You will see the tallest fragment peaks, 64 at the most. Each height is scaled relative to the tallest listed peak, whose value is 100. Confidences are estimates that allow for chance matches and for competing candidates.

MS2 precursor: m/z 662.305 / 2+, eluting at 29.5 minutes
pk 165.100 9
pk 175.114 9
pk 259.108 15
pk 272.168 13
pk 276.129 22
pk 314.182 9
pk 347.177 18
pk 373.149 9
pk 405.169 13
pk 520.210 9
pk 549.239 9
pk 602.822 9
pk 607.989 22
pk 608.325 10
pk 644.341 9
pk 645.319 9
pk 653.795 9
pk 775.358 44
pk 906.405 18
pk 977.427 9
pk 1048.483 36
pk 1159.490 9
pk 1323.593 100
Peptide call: FQAAMLAADDDR
Estimated probability: 0.99
Could also be: -
Chemical formula: C55H86N16O20S
Monoisotopic mass: 1322.5925 Da
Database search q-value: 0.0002
Source protein: Peptide methionine sulfoxide reductase MsrA (msrA, Q8XCG3)
Position in protein: 157-168
Protein's organism: Escherichia coli
Measured neutral mass: 1322.595 Da
Stretches of unproven order: F1-Q2, L6-A8, D10-R12
Peak annotations: y3 (405.17); y4 (520.21); y7 (775.36); y8 (906.41); y9 (977.43); y10 (1048.48); b3 (347.18); b5 (549.24); y11-17 (1159.49); b2-17 (259.11); b6-17 (645.32); p-17^2 (653.80)

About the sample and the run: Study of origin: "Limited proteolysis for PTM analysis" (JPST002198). Digestion protease: trypsin. Instrument used: TripleTOF 5600.